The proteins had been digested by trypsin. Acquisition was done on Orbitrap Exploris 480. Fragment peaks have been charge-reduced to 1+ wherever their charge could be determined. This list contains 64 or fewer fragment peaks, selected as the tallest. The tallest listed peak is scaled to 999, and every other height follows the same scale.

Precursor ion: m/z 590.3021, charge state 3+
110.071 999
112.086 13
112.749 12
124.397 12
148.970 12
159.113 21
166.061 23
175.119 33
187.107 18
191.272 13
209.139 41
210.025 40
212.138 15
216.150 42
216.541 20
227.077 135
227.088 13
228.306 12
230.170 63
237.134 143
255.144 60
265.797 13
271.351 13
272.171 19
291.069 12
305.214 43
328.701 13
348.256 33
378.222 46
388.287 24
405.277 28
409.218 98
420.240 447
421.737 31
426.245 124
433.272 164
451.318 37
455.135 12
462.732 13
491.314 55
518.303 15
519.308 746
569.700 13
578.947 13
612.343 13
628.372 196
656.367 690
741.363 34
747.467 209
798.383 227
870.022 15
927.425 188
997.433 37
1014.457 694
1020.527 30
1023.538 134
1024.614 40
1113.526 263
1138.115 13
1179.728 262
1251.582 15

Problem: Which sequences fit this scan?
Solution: [+304.2071]-DVHVSEGSNNPGPR
Posterior probability: 99%

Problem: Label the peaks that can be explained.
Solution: 110.071 imm(H), 112.086 imm(R-NH3), 159.113 int VS-CO, 175.119 y1+, 187.107 int VS, 209.139 int VH-CO, 237.134 int VH, 255.144 y2-NH3+, 272.171 y2+, 305.214 tag ion, 378.222 b4++, 409.218 y4-NH3+, 420.240 b1+, 421.737 b5++, 426.245 y4+, 491.314 a2+, 519.308 b2+, 628.372 a3+, 656.367 b3+, 741.363 y7+, 798.383 y8+, 927.425 y9+, 997.433 y10-NH3+, 1014.457 y10+, 1113.526 y11+

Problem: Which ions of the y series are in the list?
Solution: y1, y2, y4, y7, y8, y9, y10 and y11.

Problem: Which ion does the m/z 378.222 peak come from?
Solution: m/z 378.222 = b4++; the first 4 residues (DVHV), charge 2+.

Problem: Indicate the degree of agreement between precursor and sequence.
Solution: Against the calculated m/z of 590.3014, the error is +1.1 ppm.